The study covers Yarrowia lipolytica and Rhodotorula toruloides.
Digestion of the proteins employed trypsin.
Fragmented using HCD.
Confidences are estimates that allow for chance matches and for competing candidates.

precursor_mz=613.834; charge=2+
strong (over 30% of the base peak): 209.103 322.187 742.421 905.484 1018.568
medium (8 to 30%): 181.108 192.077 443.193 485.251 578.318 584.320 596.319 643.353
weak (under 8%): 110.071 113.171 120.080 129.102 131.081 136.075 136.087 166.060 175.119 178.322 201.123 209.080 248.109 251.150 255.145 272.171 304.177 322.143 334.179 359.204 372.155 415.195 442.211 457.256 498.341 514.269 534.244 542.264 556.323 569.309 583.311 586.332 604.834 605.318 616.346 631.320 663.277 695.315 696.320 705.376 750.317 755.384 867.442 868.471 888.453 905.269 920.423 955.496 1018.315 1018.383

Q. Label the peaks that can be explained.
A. 175.119 y1; 272.171 y2; 359.204 y3; 586.332 y5; 643.353 y6; 742.421 y7; 905.484 y8; 1018.568 y9; 578.318 y10(2+); 209.103 b2; 322.187 b3; 485.251 b4; 584.320 b5; 755.384 b7; 868.471 b8; 955.496 b9; 255.145 y2-NH3; 569.309 y5-NH3; 888.453 y8-NH3; 304.177 b3-H2O; 181.108 a2; 457.256 a4; 556.323 a5; 604.834 prec-H2O(2+); 605.318 prec-NH3(2+); 201.123 internal LS; 251.150 internal HL; 110.071 H immonium; 136.075 Y immonium

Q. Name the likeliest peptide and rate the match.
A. AHLYVGNLSPR
Probability correct: 99%

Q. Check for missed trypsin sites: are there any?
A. The peptide contains none.